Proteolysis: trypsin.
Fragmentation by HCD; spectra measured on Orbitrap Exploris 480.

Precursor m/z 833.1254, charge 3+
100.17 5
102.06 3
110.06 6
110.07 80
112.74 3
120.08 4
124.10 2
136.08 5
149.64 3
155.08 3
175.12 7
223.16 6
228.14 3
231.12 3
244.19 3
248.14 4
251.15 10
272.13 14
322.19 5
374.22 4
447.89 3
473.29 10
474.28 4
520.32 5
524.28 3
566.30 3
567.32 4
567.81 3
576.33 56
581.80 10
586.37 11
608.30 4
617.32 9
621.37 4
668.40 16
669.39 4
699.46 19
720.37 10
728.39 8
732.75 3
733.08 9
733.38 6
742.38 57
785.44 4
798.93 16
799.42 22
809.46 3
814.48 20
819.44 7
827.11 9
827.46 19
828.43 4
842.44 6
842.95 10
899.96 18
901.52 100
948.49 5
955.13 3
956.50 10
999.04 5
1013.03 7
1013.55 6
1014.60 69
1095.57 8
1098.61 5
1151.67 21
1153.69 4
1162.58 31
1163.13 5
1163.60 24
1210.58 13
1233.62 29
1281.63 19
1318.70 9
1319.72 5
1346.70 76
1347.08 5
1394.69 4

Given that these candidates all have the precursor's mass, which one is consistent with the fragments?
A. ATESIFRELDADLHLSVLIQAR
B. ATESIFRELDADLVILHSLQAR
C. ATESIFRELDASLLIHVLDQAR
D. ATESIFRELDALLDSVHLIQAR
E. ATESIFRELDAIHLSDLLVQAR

E, peptide ATESIFRELDAIHLSDLLVQAR. Matched b and y ions by option: 12 for A, 10 for B, 10 for C, 13 for D and 25 for E.

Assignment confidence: 0.99
Fragment annotation:
- immonium E, 102.06
- immonium H, 110.07
- immonium F, 120.08
- b2-H2O, 155.08
- y1, 175.12
- internal IH-CO, 223.16
- internal VQ, 228.14
- internal IH, 251.15
- internal AIH, 322.19
- y3, 374.22
- y4, 473.29
- b9 2+, 524.28
- y10-H2O 2+, 567.32
- y10 2+, 576.33
- b10 2+, 581.80
- y5, 586.37
- b11-H2O 2+, 608.30
- b11 2+, 617.32
- y12 2+, 668.40
- y6, 699.46
- y19 3+, 732.75
- b13-H2O 2+, 733.38
- b13 2+, 742.38
- b14 2+, 798.93
- y7, 814.48
- p-H2O 3+, 827.11
- p-NH3 3+, 827.46
- b15 2+, 842.44
- b15 2+ isotope, 842.95
- b16 2+, 899.96
- y8, 901.52
- b17 2+, 956.50
- b18 2+, 1013.03
- y9, 1014.60
- y19 2+, 1098.61
- y10, 1151.67
- b10, 1162.58
- y20 2+, 1163.13
- b11, 1233.62
- b12, 1346.70
Likely interfering peptide: DGVIADFEVTEAMLR (2+, m/z 833.42): b3 272.13, y6 720.37, y8 948.49, y10 1210.58, y11 1281.63